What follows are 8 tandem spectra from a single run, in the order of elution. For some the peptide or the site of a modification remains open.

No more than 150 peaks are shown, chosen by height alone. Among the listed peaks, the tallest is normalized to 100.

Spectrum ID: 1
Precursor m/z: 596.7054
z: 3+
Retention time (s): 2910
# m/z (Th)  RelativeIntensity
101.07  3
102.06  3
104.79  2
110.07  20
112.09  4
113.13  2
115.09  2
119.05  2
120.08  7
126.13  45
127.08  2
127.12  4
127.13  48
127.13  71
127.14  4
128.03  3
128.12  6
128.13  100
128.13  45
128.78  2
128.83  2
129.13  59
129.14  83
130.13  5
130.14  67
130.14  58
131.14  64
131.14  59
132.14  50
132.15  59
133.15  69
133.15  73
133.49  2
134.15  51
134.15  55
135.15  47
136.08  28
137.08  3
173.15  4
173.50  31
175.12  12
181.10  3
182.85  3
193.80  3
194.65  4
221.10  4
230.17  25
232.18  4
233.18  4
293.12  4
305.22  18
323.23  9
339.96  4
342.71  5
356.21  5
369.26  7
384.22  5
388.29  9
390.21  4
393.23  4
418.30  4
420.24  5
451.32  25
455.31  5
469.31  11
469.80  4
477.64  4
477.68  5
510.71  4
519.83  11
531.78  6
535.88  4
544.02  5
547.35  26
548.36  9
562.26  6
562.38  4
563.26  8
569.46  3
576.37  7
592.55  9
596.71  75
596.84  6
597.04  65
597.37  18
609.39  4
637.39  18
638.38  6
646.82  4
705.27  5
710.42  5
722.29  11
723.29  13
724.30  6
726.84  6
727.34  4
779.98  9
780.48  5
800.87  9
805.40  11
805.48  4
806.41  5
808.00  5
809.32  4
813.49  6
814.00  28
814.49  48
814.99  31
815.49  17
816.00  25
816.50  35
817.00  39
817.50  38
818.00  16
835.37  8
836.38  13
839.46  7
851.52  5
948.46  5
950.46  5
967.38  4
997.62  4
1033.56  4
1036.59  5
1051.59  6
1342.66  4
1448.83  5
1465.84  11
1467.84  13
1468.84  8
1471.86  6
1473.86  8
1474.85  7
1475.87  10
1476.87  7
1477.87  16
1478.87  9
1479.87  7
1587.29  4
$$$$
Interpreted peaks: 102.06: imm. E; 126.13: tag reporter; 127.12: tag reporter; 127.13: tag reporter; 127.13: tag reporter; 127.14: tag reporter; 128.12: tag reporter; 128.13: tag reporter; 128.13: tag reporter; 129.13: tag reporter; 129.14: tag reporter; 130.13: tag reporter; 130.14: tag reporter; 130.14: tag reporter; 131.14: tag reporter; 131.14: tag reporter; 132.14: tag reporter; 132.15: tag reporter; 133.15: tag reporter; 133.15: tag reporter; 134.15: tag reporter; 134.15: tag reporter; 135.15: tag reporter; 305.22: cleaved tag; 369.26: b1++; 451.32: y1+; 469.31: b3++; 469.80: b3++ M+1; 519.83: b4++; 576.37: b5++; 596.71: precursor+++; 597.04: precursor+++ M+1; 637.39: y3+; 851.52: y5+; 1051.59: y7+
Leading candidate: (+304.21)-K(+304.21)AETIGEK(+304.21)
Match confidence: 90%
Alternatives: none found
Backbone bonds with an ion: 5 of 7
Source protein: High mobility group protein HMGI-C (Hmga2, P52927)
Species: Mus musculus

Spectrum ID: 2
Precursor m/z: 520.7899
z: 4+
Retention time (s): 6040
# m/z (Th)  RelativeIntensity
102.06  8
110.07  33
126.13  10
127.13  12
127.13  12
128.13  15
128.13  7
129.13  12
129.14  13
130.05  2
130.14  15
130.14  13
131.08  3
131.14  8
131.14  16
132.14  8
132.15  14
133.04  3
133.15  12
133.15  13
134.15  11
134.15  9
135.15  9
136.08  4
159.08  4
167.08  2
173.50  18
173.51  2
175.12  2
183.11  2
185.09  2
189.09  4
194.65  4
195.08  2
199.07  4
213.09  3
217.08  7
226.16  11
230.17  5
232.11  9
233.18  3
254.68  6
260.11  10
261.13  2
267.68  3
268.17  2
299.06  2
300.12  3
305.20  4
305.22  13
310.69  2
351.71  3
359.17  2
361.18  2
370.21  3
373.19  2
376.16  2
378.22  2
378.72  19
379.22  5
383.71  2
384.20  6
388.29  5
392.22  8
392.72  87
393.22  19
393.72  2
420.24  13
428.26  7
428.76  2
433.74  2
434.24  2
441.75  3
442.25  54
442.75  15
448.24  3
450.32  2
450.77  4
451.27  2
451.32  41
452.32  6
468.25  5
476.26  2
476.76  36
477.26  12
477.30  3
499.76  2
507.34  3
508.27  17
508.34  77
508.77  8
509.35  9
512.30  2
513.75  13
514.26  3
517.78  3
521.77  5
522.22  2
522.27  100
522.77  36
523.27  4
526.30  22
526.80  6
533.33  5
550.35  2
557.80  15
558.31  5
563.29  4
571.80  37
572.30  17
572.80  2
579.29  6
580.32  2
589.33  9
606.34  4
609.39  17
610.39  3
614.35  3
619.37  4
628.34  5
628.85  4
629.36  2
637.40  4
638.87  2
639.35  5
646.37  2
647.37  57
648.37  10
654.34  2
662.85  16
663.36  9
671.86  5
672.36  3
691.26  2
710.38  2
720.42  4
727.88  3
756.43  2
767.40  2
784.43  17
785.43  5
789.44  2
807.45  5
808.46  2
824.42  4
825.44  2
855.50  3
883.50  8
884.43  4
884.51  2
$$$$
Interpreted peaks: 102.06: imm. E; 110.07: imm. H; 126.13: tag reporter; 127.13: tag reporter; 127.13: tag reporter; 128.13: tag reporter; 128.13: tag reporter; 129.13: tag reporter; 129.14: tag reporter; 130.14: tag reporter; 130.14: tag reporter; 131.08: int. TG-CO; 131.14: tag reporter; 131.14: tag reporter; 132.14: tag reporter; 132.15: tag reporter; 133.04: imm. C(cam); 133.15: tag reporter; 133.15: tag reporter; 134.15: tag reporter; 134.15: tag reporter; 135.15: tag reporter; 159.08: int. TG; 189.09: int. SE-CO; 199.07: int. SE-H2O; 217.08: int. SE; 226.16: y1++; 232.11: int. VC(+57.02)-CO; 254.68: y2++; 260.11: int. VC(+57.02); 305.20: y3++; 305.22: cleaved tag; 359.17: int. VC(+57.02)V; 373.19: int. C(+57.02)VI; 383.71: b4-H2O++; 384.20: b4-NH3++; 392.72: b4++; 393.22: b4++ M+1; 393.72: b4++ M+2; 420.24: b1+; 433.74: b5-NH3++; 434.24: b5-NH3++ M+1; 442.25: b5++; 442.75: b5++ M+1; 451.32: y1+; 452.32: y1+ M+1; 508.34: y2+; 509.35: y2+ M+1; 513.75: b6-NH3++; 514.26: b6-NH3++ M+1; 533.33: b2+; 563.29: b7-NH3++; 571.80: b7++; 572.30: b7++ M+1; 572.80: b7++ M+2; 609.39: y3+; 610.39: y3+ M+1; 619.37: a3+; 628.34: b8++; 628.85: b8++ M+1; 629.36: b3-H2O+; 647.37: b3+; 648.37: b3+ M+1; 662.85: b9-H2O++; 663.36: b9-H2O++ M+1; 671.86: b9++; 672.36: b9++ M+1; 720.42: y4-H2O+; 756.43: a4+; 767.40: b4-NH3+; 784.43: b4+; 785.43: b4+ M+1; 807.45: y5-H2O+; 808.46: y5-H2O+ M+1; 855.50: a5+; 883.50: b5+
Leading candidate: (+304.21)-DLNHVC(+57.02)VISETGK(+304.21)
Match confidence: 99%
Alternatives: none found
Backbone bonds with an ion: 11 of 12
Source protein: Hypoxanthine-guanine phosphoribosyltransferase (Hprt1, P00493)
Species: Mus musculus

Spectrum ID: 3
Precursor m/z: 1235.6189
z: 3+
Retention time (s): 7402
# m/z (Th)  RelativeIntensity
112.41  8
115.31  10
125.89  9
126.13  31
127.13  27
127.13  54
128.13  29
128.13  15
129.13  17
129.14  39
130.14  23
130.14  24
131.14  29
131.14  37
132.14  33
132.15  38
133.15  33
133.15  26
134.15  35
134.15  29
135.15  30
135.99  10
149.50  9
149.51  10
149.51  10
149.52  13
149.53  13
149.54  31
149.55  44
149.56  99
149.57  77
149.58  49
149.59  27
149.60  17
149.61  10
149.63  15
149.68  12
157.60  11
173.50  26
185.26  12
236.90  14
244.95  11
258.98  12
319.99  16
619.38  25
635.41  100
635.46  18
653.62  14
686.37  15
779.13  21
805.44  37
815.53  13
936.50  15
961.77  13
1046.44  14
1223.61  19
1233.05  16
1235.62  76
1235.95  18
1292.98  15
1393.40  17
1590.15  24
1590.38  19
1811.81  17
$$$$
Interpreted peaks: 126.13: tag reporter; 127.13: tag reporter; 127.13: tag reporter; 128.13: tag reporter; 128.13: tag reporter; 129.13: tag reporter; 129.14: tag reporter; 130.14: tag reporter; 130.14: tag reporter; 131.14: tag reporter; 131.14: tag reporter; 132.14: tag reporter; 132.15: tag reporter; 133.15: tag reporter; 133.15: tag reporter; 134.15: tag reporter; 134.15: tag reporter; 135.15: tag reporter; 619.38: b4+; 635.41: y3+; 805.44: b6+; 936.50: y12++; 1235.62: precursor+++; 1235.95: precursor+++ M+1
Leading candidate: (+304.21)-GGTVADLDEQDEEAVTTGGK(+304.21)EDEDPSK(+304.21)
Match confidence: 60%
Alternatives: none found

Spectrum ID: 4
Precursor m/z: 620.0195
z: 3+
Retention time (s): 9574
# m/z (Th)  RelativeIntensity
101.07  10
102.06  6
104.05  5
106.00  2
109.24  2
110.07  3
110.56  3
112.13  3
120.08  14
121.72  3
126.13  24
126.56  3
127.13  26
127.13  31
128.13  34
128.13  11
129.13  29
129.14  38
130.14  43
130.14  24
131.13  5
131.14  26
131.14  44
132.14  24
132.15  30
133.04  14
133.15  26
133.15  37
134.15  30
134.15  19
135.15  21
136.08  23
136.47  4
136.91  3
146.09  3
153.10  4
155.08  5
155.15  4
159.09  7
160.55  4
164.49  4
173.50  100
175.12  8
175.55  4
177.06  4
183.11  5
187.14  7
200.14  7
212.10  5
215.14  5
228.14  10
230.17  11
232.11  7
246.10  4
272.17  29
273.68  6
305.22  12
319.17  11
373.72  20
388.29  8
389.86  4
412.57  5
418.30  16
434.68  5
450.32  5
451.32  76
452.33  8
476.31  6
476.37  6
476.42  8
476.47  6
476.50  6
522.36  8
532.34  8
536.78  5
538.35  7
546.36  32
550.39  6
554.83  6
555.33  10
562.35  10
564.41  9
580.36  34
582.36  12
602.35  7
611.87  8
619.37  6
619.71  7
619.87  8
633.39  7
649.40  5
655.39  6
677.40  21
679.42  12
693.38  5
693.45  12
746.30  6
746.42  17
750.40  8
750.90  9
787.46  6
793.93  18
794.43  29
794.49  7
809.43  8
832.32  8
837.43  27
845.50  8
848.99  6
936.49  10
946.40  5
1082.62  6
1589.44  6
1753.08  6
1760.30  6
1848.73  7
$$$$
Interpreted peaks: 101.07: imm. Q; 102.06: imm. E; 104.05: imm. M; 126.13: tag reporter; 127.13: tag reporter; 127.13: tag reporter; 128.13: tag reporter; 128.13: tag reporter; 129.13: tag reporter; 129.14: tag reporter; 130.14: tag reporter; 130.14: tag reporter; 131.13: tag reporter; 131.14: tag reporter; 131.14: tag reporter; 132.14: tag reporter; 132.15: tag reporter; 133.04: imm. C(cam); 133.15: tag reporter; 133.15: tag reporter; 134.15: tag reporter; 134.15: tag reporter; 135.15: tag reporter; 305.22: cleaved tag; 418.30: b1+; 451.32: y1+; 452.33: y1+ M+1; 546.36: b2+; 562.35: y2-H2O+; 580.36: y2+; 649.40: a3+; 677.40: b3+; 693.45: y3+; 794.49: y4+; 837.43: b4+; 936.49: b5+
Leading candidate: (+304.21)-LQMC(+57.02)VQTLEK(+304.21)
Match confidence: 99%
Alternatives: none found
Backbone bonds with an ion: 9 of 9
Source protein: Thyroid hormone receptor interactor 11 (Trip11, B2RY51)
Species: Mus musculus

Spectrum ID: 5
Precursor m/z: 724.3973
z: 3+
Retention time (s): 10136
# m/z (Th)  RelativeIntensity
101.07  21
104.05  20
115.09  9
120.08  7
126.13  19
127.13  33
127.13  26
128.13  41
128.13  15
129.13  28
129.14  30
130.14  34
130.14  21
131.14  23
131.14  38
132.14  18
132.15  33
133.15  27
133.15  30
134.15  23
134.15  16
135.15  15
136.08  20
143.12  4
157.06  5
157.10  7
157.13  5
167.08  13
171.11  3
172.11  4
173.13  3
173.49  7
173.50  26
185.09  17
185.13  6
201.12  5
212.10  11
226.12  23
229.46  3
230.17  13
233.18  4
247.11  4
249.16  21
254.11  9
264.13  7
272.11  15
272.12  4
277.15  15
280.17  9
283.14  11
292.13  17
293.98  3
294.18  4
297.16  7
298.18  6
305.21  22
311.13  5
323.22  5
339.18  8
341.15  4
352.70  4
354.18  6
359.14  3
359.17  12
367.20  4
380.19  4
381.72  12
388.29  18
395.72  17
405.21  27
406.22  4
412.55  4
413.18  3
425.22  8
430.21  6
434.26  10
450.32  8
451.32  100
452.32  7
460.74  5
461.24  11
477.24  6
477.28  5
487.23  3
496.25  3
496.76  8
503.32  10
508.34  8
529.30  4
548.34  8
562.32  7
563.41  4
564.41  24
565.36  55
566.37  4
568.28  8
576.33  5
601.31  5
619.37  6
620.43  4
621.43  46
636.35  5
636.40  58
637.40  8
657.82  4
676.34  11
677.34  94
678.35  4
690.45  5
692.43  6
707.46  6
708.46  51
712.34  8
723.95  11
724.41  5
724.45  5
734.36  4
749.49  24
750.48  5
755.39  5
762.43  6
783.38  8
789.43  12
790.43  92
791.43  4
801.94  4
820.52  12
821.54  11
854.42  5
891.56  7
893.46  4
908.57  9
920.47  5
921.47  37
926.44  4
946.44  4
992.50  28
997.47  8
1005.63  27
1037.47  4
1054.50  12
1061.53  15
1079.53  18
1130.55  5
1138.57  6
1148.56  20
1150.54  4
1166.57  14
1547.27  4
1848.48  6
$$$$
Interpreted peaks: 101.07: imm. Q; 104.05: imm. M; 126.13: tag reporter; 127.13: tag reporter; 127.13: tag reporter; 128.13: tag reporter; 128.13: tag reporter; 129.13: tag reporter; 129.14: tag reporter; 130.14: tag reporter; 130.14: tag reporter; 131.14: tag reporter; 131.14: tag reporter; 132.14: tag reporter; 132.15: tag reporter; 133.15: tag reporter; 133.15: tag reporter; 134.15: tag reporter; 134.15: tag reporter; 135.15: tag reporter; 143.12: int. GI-CO; 157.10: int. SP-CO; 167.08: int. SP-H2O; 171.11: int. GI; 173.13: int. SL-CO; 185.09: int. SP; 201.12: int. SL; 254.11: int. SSP-H2O; 272.12: int. SSP; 280.17: int. PSL-H2O; 298.18: int. PSL; 305.21: cleaved tag; 434.26: b1+; 451.32: y1+; 452.32: y1+ M+1; 503.32: y7++; 562.32: b2+; 564.41: y2+; 621.43: y3+; 677.34: b3+; 678.35: b3+ M+1; 690.45: y4-H2O+; 708.46: y4+; 762.43: a4+; 790.43: b4+; 791.43: b4+ M+1; 821.54: y5+; 908.57: y6+; 921.47: b5+; 992.50: b6+; 1005.63: y7+; 1061.53: b7-H2O+; 1079.53: b7+; 1138.57: a8+; 1148.56: b8-H2O+; 1166.57: b8+
Leading candidate: (+304.21)-EQDIMASSPSLSGIK(+304.21)
Match confidence: 99%
Alternatives: none found
Backbone bonds with an ion: 14 of 14
Source protein: DNA primase large subunit (Prim2, P33610)
Species: Mus musculus

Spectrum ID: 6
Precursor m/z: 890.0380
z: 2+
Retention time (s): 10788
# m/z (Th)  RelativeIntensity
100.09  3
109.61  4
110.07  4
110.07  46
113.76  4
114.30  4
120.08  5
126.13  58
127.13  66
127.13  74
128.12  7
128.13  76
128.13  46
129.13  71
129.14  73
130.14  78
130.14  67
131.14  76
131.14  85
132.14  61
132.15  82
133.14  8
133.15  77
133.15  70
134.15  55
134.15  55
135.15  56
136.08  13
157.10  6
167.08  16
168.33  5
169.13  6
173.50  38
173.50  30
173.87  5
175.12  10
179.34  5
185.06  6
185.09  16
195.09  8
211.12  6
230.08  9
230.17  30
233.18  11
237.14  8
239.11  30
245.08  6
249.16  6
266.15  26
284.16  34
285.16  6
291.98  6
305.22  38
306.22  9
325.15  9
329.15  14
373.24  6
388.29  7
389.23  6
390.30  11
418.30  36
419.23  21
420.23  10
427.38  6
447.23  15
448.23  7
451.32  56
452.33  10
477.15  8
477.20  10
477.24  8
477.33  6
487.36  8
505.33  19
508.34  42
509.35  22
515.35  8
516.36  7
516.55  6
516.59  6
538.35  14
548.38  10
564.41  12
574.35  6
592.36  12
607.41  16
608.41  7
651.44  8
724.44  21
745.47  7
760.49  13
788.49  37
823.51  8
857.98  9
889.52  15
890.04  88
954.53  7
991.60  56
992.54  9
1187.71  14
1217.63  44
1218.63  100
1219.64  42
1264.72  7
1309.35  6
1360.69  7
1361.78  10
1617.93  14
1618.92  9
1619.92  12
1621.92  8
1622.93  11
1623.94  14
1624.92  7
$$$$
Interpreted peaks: 126.13: tag reporter; 127.13: tag reporter; 127.13: tag reporter; 128.12: tag reporter; 128.13: tag reporter; 128.13: tag reporter; 129.13: tag reporter; 129.14: tag reporter; 130.14: tag reporter; 130.14: tag reporter; 131.14: tag reporter; 131.14: tag reporter; 132.14: tag reporter; 132.15: tag reporter; 133.14: tag reporter; 133.15: tag reporter; 133.15: tag reporter; 134.15: tag reporter; 134.15: tag reporter; 135.15: tag reporter; 266.15: int. SPV-H2O; 284.16: int. SPV; 285.16: int. SPV M+1; 305.22: cleaved tag; 306.22: cleaved tag M+1; 390.30: a1+; 418.30: b1+; 451.32: y1+; 452.33: y1+ M+1; 477.33: a2+; 505.33: b2+; 564.41: y2+; 574.35: b3-H2O+; 592.36: b3+; 724.44: y3+; 760.49: a5+; 788.49: b5+; 823.51: y4+; 991.60: y6+; 1187.71: y8+; 1361.78: y10+
Leading candidate: (+304.21)-LSSPVPAVC(+57.02)LK(+304.21)
Match confidence: 99%
Alternatives: none found
Backbone bonds with an ion: 8 of 10
Source protein: Ribonuclease H2 subunit A (Rnaseh2a, Q9CWY8)
Species: Mus musculus

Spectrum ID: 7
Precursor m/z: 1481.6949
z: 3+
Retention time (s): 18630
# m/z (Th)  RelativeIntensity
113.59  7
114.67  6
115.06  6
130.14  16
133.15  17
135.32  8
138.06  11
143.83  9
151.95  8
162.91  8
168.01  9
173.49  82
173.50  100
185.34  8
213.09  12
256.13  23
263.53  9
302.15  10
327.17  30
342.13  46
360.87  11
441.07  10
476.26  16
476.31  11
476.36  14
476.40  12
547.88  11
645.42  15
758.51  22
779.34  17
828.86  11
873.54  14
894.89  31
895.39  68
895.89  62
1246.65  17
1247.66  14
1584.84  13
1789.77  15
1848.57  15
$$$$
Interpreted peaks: 130.14: tag reporter; 133.15: tag reporter; 645.42: b4+; 758.51: b5+; 873.54: b6+; 894.89: y16++; 1246.65: b9+; 1247.66: b9+ M+1
Leading candidate: (+304.21)-LGLGIDEDEVTAEEPSAAVPDEIPPLEGDEDASRMEEVD
Match confidence: 60%
Alternatives: none found

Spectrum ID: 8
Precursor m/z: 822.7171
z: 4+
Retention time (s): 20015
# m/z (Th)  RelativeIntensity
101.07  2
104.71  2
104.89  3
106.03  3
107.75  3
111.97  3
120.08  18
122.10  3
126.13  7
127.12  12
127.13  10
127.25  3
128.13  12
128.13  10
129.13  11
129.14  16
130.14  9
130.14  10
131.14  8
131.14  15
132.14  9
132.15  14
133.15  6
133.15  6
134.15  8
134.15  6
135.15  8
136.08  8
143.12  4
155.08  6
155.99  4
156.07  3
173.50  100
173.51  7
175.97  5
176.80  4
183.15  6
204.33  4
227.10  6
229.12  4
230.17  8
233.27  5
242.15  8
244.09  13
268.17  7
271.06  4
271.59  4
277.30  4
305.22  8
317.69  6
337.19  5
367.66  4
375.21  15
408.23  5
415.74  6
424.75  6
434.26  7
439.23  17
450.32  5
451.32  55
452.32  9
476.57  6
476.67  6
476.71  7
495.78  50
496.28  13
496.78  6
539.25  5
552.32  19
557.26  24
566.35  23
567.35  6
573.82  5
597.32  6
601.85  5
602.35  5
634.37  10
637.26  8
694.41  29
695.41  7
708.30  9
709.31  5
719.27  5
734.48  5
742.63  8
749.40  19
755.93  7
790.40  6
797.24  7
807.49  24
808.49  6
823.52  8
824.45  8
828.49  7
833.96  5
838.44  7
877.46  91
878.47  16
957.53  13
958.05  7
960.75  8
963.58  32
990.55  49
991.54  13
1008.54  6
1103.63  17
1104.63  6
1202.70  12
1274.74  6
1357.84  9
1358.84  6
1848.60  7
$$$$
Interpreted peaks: 101.07: imm. Q; 126.13: tag reporter; 127.12: tag reporter; 127.13: tag reporter; 128.13: tag reporter; 128.13: tag reporter; 129.13: tag reporter; 129.14: tag reporter; 130.14: tag reporter; 130.14: tag reporter; 131.14: tag reporter; 131.14: tag reporter; 132.14: tag reporter; 132.15: tag reporter; 133.15: tag reporter; 133.15: tag reporter; 134.15: tag reporter; 134.15: tag reporter; 135.15: tag reporter; 155.08: int. PG; 229.12: int. LD; 242.15: int. QI; 244.09: int. DQ; 268.17: int. PGL; 305.22: cleaved tag; 434.26: b1+; 451.32: y1+; 452.32: y1+ M+1; 557.26: int. PGLSSD; 566.35: y2+; 567.35: y2+ M+1; 634.37: b3+; 694.41: y3+; 695.41: y3+ M+1; 749.40: b4+; 807.49: y4+; 808.49: y4+ M+1; 877.46: b5+; 878.47: b5+ M+1; 963.58: y6+; 990.55: b6+; 991.54: b6+ M+1; 1103.63: b7+; 1104.63: b7+ M+1; 1202.70: b8+; 1357.84: y10+; 1358.84: y10+ M+1
Leading candidate: (+304.21)-ESLDQIIVATPGLSSDPIALGVLQDK(+304.21)
Match confidence: 99%
Alternatives: none found
Backbone bonds with an ion: 13 of 25
Source protein: Ubiquitin-like protein 7 (Ubl7, Q91W67)
Species: Mus musculus

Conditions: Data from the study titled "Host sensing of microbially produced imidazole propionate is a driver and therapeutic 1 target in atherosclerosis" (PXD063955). Material from Mus musculus was analysed. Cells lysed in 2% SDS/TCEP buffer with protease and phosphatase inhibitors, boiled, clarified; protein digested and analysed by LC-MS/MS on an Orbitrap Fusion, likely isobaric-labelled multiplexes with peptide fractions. The digestion used trypsin. For these measurements the instrument was Orbitrap Fusion and fragmentation was done by HCD.